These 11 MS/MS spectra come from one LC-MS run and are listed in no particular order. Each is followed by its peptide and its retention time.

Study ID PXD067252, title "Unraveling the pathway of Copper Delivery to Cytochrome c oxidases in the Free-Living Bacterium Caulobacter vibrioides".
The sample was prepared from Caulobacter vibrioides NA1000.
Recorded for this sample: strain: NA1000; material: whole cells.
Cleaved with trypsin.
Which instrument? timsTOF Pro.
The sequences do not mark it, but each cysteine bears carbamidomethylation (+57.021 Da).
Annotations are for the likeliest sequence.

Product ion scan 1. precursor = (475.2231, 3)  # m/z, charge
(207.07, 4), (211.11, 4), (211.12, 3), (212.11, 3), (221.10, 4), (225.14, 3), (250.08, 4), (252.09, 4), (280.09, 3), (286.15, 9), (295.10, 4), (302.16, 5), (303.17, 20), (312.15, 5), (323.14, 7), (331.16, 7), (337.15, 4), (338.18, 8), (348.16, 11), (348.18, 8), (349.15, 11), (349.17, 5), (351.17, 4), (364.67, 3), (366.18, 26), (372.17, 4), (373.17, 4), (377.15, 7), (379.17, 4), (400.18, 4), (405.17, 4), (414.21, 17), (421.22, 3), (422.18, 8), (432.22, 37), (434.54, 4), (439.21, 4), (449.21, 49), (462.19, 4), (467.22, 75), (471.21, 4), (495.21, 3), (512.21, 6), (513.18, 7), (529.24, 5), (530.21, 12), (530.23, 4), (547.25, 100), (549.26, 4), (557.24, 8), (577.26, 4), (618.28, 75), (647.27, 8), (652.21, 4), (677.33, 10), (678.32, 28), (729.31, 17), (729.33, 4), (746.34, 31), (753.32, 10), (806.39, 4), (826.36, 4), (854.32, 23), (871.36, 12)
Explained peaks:
303.17	y2
432.22	y3
547.25	y4
618.28	y5
746.34	y6
366.18	b3
467.22	b4
678.32	b6
806.39	b7
439.21	b8^2
286.15	y2-17
414.21	y3-18
529.24	y4-18
530.21	y4-17
729.31	y6-17
364.67	y6-18^2
422.18	y7-17^2
348.16	b3-18
449.21	b4-18
338.18	a3
Putative peptide: HEVTPNQADEQR
P(correct): 0.99
tR = 12.8 min

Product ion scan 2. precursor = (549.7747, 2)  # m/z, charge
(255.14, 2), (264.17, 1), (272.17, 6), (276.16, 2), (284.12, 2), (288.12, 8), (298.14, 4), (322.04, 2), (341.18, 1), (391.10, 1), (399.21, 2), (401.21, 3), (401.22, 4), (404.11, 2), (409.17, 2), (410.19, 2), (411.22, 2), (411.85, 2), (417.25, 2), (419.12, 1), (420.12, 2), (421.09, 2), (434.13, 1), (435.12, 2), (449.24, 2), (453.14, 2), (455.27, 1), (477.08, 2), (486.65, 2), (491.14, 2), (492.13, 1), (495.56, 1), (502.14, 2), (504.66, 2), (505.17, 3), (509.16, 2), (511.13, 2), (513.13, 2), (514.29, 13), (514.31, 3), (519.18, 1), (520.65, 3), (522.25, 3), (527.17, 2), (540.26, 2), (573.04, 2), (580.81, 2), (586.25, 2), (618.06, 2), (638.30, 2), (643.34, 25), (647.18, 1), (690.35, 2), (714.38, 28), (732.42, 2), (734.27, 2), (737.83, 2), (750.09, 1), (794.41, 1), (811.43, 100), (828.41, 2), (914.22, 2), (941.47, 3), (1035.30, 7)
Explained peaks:
272.17	y2
401.21	y3
514.29	y4
643.34	y5
714.38	y6
811.43	y7
288.12	b3
255.14	y2-17
794.41	y7-17
298.14	EPA internal
540.26	PAEIE internal
Putative peptide: TGEPAEIEPR
P(correct): 0.99
tR = 20.9 min

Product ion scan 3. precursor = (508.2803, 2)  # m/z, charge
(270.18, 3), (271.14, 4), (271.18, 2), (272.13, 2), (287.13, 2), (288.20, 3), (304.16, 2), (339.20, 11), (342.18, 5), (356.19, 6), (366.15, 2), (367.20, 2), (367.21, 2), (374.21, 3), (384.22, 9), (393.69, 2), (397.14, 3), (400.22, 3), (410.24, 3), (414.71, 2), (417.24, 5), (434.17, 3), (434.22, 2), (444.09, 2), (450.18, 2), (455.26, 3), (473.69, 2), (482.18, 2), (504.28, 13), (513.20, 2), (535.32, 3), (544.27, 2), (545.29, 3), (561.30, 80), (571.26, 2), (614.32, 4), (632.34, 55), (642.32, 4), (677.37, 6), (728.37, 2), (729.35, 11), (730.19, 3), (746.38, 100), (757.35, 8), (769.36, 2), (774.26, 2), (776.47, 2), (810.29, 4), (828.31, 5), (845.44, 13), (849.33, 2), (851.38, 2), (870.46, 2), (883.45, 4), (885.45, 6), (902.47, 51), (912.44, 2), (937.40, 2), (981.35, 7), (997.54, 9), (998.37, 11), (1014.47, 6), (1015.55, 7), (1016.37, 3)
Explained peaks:
304.16	y2
417.24	y3
504.28	y4
561.30	y5
632.34	y6
746.38	y7
845.44	y8
902.47	y9
270.18	b3
384.22	b4
455.26	b5
287.13	y2-17
400.22	y3-17
544.27	y5-17
614.32	y6-18
728.37	y7-18
729.35	y7-17
414.71	y8-17^2
885.45	y9-17
367.20	b4-17
1015.55	precursor
271.14	GVN internal
342.18	GVNA internal
Putative peptide: IGVNAGSLER
P(correct): 0.99
tR = 25.9 min

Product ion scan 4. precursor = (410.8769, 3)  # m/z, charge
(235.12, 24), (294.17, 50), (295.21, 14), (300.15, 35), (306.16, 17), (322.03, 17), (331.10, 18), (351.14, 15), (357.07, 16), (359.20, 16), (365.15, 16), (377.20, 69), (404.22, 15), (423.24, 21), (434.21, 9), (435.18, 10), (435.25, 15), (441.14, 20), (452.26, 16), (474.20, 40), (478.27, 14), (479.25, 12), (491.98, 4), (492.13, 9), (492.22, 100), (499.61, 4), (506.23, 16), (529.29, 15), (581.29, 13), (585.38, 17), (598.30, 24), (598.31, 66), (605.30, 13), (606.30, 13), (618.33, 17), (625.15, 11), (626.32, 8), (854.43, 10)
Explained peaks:
306.16	y2
377.20	y3
492.22	y4
605.30	y5
294.17	b2
479.25	b4
626.32	b5
854.43	b7
404.22	b3-18
598.31	a5
300.15	LDA internal
Putative peptide: RHQGFLDAMR
P(correct): 0.99
tR = 25.7 min

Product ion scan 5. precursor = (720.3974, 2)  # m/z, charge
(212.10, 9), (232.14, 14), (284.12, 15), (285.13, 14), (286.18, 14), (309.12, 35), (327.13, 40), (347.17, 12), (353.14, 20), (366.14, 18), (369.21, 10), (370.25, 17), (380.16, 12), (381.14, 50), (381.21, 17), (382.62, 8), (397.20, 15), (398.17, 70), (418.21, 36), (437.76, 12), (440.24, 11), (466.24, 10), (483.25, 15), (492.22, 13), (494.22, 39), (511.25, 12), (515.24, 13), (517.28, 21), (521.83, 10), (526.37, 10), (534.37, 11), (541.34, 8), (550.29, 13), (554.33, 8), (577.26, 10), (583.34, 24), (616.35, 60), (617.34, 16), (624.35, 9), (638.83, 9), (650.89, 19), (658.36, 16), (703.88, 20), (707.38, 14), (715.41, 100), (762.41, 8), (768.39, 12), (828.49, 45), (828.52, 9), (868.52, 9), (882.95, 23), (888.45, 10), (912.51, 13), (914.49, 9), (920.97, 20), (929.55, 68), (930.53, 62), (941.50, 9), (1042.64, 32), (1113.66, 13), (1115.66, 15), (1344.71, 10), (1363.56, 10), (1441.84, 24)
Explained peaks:
232.14	y2
347.17	y3
418.21	y4
517.28	y5
616.35	y6
715.41	y7
828.49	y8
929.55	y9
1042.64	y10
1113.66	y11
212.10	b2
327.13	b3
398.17	b4
511.25	b5
912.51	y9-17
309.12	b3-18
380.16	b4-18
381.14	b4-17
494.22	b5-17
707.38	b7-18
483.25	a5
286.18	AIT internal
Putative peptide: NPDAITLVVVADGR
P(correct): 0.99
tR = 39.4 min

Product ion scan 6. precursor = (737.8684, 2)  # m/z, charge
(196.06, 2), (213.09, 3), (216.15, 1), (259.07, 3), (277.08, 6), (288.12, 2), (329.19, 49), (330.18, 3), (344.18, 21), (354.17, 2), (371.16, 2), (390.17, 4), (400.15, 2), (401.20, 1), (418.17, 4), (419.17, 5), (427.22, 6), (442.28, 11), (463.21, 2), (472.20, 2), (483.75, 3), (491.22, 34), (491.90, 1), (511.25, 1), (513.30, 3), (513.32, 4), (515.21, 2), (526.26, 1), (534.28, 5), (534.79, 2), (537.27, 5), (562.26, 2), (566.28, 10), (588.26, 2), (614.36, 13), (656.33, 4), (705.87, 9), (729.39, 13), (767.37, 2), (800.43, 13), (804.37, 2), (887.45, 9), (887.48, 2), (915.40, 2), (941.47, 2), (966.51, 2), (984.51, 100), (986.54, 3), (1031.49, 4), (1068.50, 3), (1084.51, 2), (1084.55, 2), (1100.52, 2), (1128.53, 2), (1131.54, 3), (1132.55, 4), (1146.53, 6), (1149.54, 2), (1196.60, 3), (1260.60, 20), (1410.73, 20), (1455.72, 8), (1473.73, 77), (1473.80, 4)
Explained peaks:
329.19	y3
442.28	y4
513.32	y5
614.36	y6
729.39	y7
800.43	y8
887.45	y9
984.51	y10
1131.54	y11
566.28	y11^2
1260.60	y12
344.18	b3
491.22	b4
588.26	b5
1146.53	b11
966.51	y10-18
483.75	y10-18^2
534.28	y11-64^2
427.22	b4-64
1128.53	b11-18
705.87	precursor-64^2
277.08	EM(+15.99) internal
288.12	ADT internal
371.16	PSAD internal
390.17	LEM(+15.99) internal
401.20	DTAL internal
472.20	PSADT internal
Putative peptide: TLEM(+15.99)PSADTALPGR
P(correct): 0.99
tR = 28.2 min

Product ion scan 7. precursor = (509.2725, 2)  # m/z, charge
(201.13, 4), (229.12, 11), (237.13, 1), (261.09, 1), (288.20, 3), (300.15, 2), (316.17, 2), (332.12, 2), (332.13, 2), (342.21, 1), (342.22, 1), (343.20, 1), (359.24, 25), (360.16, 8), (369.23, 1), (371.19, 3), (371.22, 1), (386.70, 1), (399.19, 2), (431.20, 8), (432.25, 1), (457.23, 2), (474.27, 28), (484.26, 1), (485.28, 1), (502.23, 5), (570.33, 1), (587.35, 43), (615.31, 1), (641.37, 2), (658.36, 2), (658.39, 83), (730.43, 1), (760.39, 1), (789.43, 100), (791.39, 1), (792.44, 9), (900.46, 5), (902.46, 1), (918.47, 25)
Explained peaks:
288.20	y2
359.24	y3
474.27	y4
587.35	y5
658.39	y6
789.43	y7
918.47	y8
229.12	b2
360.16	b3
431.20	b4
570.33	y5-17
641.37	y6-17
386.70	y7-17^2
900.46	y8-18
201.13	a2
261.09	EM internal
300.15	AID internal
316.17	MAI internal
371.19	AIDA internal
Putative peptide: VEMAIDALR
P(correct): 0.99
tR = 35.2 min

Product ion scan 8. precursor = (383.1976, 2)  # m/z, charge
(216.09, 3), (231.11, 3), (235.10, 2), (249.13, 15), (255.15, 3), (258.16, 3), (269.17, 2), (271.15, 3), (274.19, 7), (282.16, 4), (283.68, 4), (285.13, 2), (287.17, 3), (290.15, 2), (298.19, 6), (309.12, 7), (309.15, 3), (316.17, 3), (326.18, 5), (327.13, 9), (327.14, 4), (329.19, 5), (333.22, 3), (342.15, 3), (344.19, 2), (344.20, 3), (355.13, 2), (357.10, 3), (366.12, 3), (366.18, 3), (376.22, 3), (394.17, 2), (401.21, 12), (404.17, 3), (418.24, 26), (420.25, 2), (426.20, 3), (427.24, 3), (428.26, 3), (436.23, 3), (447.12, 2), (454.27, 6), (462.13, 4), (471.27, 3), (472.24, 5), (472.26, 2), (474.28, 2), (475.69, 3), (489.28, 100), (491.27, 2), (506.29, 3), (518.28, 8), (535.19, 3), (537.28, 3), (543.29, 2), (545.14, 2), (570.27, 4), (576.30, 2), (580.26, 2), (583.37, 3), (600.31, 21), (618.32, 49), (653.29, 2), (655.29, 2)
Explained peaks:
274.19	y2
418.24	y4
489.28	y5
618.32	y6
344.19	y3-17
401.21	y4-17
471.27	y5-18
472.26	y5-17
600.31	y6-18
249.13	a2
Putative peptide: FEAGSVR
P(correct): 0.95
tR = 17.5 min

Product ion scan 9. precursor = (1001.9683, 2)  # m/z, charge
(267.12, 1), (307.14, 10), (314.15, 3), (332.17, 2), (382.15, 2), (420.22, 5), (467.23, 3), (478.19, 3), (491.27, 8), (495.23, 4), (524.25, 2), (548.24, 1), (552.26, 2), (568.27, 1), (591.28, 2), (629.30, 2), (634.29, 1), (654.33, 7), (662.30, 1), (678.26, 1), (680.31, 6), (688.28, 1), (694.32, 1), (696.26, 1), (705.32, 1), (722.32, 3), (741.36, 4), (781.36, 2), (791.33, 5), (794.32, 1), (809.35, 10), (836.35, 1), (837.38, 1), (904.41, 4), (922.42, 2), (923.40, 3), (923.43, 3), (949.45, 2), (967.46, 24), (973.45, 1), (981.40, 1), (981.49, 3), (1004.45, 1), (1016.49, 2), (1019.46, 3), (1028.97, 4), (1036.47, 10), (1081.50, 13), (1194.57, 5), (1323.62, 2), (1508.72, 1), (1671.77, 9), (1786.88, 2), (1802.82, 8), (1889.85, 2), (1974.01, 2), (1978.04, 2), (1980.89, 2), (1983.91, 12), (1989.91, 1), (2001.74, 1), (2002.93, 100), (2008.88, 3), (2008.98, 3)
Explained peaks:
307.14	y2
420.22	y3
491.27	y4
654.33	y5
741.36	y6
967.46	y8
1081.50	y9
1194.57	y10
1323.62	y11
1508.72	y13
1671.77	y14
1802.82	y15
1889.85	y16
332.17	b3
495.23	b4
552.26	b5
680.31	b6
809.35	b7
922.42	b8
1036.47	b9
949.45	y8-18
314.15	b3-18
662.30	b6-18
791.33	b7-18
904.41	b8-18
1019.46	b9-17
467.23	a4
524.25	a5
781.36	a7
2002.93	precursor
478.19	YGQE internal
548.24	PESYA internal
Putative peptide: LSMYGQELNPESYAICK
P(correct): 0.99
tR = 38.3 min

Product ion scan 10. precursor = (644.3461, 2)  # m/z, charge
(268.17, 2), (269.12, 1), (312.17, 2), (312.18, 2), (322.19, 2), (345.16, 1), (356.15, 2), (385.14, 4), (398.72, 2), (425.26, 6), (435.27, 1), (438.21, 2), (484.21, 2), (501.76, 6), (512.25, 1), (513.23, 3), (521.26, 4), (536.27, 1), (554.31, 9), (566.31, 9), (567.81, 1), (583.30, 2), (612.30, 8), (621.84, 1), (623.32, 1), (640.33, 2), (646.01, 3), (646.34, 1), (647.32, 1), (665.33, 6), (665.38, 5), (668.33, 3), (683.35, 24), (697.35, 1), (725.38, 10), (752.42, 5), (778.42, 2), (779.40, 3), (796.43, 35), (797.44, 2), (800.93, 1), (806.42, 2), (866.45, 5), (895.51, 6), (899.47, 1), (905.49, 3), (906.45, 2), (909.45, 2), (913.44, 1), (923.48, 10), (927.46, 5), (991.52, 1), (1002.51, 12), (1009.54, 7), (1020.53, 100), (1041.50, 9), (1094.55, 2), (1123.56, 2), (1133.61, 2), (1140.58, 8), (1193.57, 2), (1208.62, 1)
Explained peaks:
322.19	y2
435.27	y3
566.31	y4
665.38	y5
752.42	y6
866.45	y7
923.48	y8
1020.53	y9
1133.61	y10
268.17	b3
623.32	b7
906.45	y8-17
1002.51	y9-18
501.76	y9-18^2
269.12	PGN internal
356.15	PGNS internal
Putative peptide: GPIPGNSVMIFR
P(correct): 0.99
tR = 39.0 min

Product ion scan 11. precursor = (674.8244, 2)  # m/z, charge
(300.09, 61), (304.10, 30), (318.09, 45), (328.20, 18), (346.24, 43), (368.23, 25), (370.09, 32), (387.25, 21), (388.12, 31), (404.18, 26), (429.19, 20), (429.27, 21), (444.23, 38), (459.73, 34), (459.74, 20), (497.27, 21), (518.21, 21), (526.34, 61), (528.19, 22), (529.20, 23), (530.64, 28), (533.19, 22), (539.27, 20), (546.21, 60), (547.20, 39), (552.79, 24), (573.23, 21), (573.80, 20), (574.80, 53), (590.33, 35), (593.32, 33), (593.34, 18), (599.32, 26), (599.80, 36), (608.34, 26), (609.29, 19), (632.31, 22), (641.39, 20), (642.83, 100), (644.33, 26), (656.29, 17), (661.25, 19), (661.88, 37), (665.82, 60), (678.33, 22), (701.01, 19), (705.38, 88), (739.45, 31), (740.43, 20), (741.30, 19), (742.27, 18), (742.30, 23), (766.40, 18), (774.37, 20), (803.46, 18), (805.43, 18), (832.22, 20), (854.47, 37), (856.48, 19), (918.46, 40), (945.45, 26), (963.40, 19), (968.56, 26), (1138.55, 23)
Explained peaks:
346.24	y3
590.33	y5
803.46	y7
918.46	y8
459.74	y8^2
573.80	y10^2
318.09	b3
546.21	b5
526.34	y5-64
854.47	y8-64
300.09	b3-18
528.19	b5-18
741.30	b7-18
742.30	b7-17
1138.55	b11-64
642.83	precursor-64^2
665.82	precursor-18^2
444.23	PM(+15.99)KA internal
Putative peptide: SDDLDVNPM(+15.99)KAK
P(correct): 0.99
tR = 19.5 min